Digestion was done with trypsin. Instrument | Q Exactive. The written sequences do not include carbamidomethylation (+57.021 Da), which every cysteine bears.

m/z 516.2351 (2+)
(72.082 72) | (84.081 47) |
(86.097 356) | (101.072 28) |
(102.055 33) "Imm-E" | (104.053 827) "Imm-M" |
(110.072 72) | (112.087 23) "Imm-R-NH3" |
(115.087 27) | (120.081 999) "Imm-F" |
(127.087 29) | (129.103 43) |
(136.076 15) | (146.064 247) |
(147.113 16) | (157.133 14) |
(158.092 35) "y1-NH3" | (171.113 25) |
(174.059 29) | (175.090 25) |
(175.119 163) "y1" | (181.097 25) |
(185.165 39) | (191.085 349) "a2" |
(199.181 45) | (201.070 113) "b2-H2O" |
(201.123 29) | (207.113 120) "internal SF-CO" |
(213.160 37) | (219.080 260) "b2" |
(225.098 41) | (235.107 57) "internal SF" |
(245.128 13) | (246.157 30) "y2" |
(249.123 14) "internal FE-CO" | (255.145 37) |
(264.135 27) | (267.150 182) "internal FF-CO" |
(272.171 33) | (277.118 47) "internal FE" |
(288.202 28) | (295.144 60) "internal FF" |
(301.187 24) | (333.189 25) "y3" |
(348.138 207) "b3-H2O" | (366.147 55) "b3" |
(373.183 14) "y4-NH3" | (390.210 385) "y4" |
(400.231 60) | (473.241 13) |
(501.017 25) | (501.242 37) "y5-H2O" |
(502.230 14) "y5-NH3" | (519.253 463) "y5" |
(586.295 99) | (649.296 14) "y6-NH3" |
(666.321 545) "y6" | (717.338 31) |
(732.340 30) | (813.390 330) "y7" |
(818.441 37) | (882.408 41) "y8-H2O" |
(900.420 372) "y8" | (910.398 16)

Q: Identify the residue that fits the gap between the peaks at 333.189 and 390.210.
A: The interval measures 57.021 and matches glycine (G), residue mass 57.021.

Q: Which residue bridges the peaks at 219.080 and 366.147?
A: A difference of 147.067 is observed; it matches phenylalanine (F), residue mass 147.068.

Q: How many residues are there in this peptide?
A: The peptide has 9 residues.

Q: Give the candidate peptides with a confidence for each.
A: MSFFEGSAR (near certain, 99%)

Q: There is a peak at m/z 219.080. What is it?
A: That's b2 at m/z 219.080, in other words the first 2 residues (MS), charge 1+.

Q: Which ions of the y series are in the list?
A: y1, y2, y3, y4, y5, y6, y7 and y8.

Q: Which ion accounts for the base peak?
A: m/z 120.081 is Imm-F: the immonium ion of phenylalanine.